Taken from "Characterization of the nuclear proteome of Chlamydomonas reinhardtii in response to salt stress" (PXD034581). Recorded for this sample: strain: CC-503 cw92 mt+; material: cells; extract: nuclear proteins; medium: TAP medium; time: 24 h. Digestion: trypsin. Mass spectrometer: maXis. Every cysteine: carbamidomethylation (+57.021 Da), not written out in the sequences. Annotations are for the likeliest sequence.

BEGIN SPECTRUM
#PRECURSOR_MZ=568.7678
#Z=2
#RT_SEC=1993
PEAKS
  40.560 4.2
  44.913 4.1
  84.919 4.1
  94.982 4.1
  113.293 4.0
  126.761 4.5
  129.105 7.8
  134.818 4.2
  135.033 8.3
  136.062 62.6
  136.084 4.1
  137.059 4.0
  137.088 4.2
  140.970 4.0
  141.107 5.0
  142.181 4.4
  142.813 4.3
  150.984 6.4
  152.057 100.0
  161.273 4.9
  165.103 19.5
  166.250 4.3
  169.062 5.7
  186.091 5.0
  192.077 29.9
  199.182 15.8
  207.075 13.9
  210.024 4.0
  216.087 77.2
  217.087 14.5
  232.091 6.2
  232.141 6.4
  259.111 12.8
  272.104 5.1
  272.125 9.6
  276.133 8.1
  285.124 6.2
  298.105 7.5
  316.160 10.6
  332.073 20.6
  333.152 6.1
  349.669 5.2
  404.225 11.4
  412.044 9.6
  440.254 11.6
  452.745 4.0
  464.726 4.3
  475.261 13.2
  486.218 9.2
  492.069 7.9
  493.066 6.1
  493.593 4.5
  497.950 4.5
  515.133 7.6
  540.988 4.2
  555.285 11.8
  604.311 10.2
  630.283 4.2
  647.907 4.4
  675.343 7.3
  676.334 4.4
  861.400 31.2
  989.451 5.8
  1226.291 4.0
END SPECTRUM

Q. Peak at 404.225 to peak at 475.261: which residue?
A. Between the peaks lies a gap of 71.036, matching alanine (A), for which the residue mass is 71.037.

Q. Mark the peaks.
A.
232.141	y2
404.225	y4
475.261	y5
604.311	y6
675.343	y7
861.400	y9
989.451	y10
276.133	b2
333.152	b3
316.160	y3-NH3
259.111	b2-NH3

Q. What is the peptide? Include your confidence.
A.
#1 FQGEAEAATGR (prob. 0.99)

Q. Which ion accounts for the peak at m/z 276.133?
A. At m/z 276.133 the ion is b2, which denotes the first 2 residues (FQ), charge 1+.

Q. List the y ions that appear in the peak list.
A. y2, y4, y5, y6, y7, y9 and y10.